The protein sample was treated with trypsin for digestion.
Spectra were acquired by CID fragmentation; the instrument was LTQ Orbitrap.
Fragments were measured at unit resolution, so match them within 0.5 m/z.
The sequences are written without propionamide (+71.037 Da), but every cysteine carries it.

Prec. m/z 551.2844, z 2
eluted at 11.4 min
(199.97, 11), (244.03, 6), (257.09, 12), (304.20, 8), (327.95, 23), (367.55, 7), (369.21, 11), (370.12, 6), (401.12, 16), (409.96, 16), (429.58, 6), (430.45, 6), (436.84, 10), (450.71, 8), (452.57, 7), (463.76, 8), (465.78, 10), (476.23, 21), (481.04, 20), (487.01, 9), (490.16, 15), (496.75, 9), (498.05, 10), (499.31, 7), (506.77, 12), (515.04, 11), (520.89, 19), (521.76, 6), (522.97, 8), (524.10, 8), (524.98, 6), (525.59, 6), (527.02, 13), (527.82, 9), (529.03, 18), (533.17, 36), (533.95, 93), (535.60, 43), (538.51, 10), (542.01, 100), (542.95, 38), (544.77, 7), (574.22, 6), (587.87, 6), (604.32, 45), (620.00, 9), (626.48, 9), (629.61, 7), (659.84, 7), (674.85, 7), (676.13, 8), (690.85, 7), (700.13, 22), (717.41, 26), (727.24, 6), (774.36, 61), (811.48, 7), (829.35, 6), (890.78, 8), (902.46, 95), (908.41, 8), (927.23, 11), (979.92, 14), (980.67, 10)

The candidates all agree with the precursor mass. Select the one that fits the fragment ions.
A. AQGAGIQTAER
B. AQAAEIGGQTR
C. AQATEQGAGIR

(A)

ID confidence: high, 99%
Annotation: y2 (304.20), y4 (476.23), y5 (604.32), y6 (717.41), y7 (774.36), y9 (902.46), b2 (199.97), b3 (257.09), b8 (727.24), precursor-H2O++ (542.01)